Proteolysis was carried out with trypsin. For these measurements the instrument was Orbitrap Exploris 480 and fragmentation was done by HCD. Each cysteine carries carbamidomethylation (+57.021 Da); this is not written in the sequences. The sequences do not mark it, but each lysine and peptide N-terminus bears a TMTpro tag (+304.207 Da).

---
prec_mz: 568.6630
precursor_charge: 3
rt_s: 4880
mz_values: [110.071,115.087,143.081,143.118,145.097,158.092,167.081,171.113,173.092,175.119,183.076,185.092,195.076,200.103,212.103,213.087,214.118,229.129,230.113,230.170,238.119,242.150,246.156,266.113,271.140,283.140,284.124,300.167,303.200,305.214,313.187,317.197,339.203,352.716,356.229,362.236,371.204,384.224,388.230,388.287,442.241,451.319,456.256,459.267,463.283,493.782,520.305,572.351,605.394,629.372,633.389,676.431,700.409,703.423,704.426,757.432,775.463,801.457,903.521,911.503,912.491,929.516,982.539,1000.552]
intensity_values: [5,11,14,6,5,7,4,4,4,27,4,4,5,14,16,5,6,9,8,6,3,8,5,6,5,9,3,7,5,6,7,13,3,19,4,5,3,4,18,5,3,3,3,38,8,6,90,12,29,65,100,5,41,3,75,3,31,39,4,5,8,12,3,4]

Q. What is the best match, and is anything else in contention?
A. GTGIAAQTAGIAAAAR
Confidence in the match: 0.99

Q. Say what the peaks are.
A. 175.119 y(1); 246.156 y(2); 317.197 y(3); 388.230 y(4); 459.267 y(5); 572.351 y(6); 629.372 y(7); 700.409 y(8); 801.457 y(9); 929.516 y(10); 1000.552 y(11); 362.236 b(1); 463.283 b(2); 520.305 b(3); 633.389 b(4); 704.426 b(5); 775.463 b(6); 903.521 b(7); 158.092 y(1)-NH3; 229.129 y(2)-NH3; 300.167 y(3)-NH3; 371.204 y(4)-NH3; 442.241 y(5)-NH3; 911.503 y(10)-H2O; 912.491 y(10)-NH3; 456.256 y(10)-H2O++; 982.539 y(11)-H2O; 605.394 a(4); 676.431 a(5); 115.087 AA-CO internal; 143.081 AA internal; 143.118 GI-CO internal; 145.097 TA-CO internal; 171.113 GI internal; 173.092 TA internal; 200.103 AQ internal; 212.103 QT-H2O internal; 214.118 AAA internal; 230.113 QT internal; 242.150 GIA internal; 271.140 AAQ internal; 313.187 GIAA internal; 384.224 IAAQ internal; 305.214 cleaved tag

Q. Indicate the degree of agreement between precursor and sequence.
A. +1.2 ppm, based on a calculated m/z of 568.6623.

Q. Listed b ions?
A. b1, b2, b3, b4, b5, b6 and b7.

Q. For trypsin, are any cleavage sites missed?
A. Zero missed sites.

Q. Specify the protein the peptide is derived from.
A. Small ribosomal subunit protein uS11m (MRPS11, P82912), residues 123 to 138.